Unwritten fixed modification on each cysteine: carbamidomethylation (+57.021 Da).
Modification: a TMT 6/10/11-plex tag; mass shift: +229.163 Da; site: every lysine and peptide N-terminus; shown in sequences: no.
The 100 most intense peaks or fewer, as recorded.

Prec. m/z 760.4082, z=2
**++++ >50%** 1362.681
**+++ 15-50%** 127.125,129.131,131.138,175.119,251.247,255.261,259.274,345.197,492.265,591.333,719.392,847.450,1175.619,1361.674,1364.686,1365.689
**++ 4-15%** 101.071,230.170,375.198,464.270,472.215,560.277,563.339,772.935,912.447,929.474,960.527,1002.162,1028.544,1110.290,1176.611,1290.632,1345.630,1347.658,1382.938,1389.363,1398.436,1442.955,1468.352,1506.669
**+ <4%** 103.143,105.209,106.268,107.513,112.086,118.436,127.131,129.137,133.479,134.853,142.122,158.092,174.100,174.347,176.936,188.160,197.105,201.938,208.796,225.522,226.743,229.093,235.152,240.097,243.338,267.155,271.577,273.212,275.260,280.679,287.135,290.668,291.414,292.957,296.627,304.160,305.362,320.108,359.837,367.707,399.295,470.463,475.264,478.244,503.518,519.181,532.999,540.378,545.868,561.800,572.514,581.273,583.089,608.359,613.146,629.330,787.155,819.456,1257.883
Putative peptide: DFVQQLANAER, near certain
PTMs: only the fixed ones | Chemical formula: C63[13C]4H107N18[15N]O21 | Calculated monoisotopic mass: 1518.7993 Da | Error: +1.6 ppm | Matched intensity: 42% | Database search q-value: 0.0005 | Protein match: Rootletin (MGAL_10B030738, A0A8B6DTX0) | Residues: 1573-1583 | Taxon: Mytilus galloprovincialis
Fragment matches:
immonium Q	101.071
immonium R-NH3	112.086
reporter	127.125
reporter	127.131
reporter	129.131
reporter	129.137
reporter	131.138
y1-NH3	158.092
y1	175.119
intact tag	230.170
y2-NH3	287.135
y2	304.160
b1	345.197
y3	375.198
a2	464.270
y4-NH3	472.215
b2	492.265
y5	560.277
a3	563.339
b3	591.333
b4	719.392
a5	819.456
b5	847.450
y8-NH3	912.447
y8	929.474
b6	960.527
y9	1028.544
y10	1175.619

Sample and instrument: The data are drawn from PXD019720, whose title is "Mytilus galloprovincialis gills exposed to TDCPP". The material is from Mytilus galloprovincialis. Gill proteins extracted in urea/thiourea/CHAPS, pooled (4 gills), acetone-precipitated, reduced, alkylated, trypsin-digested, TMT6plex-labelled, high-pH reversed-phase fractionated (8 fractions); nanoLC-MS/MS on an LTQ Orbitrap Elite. Experimental condition: run type: fraction series; material: gills; mixed conditions: control, solvent control (acetone) and TDCPP 10 µg/L at 7 and 28 days; extract: high pH reversed-phase peptide fraction; fraction: fraction 4. The digesting enzyme was trypsin. Mass spectrometer: LTQ Orbitrap Elite.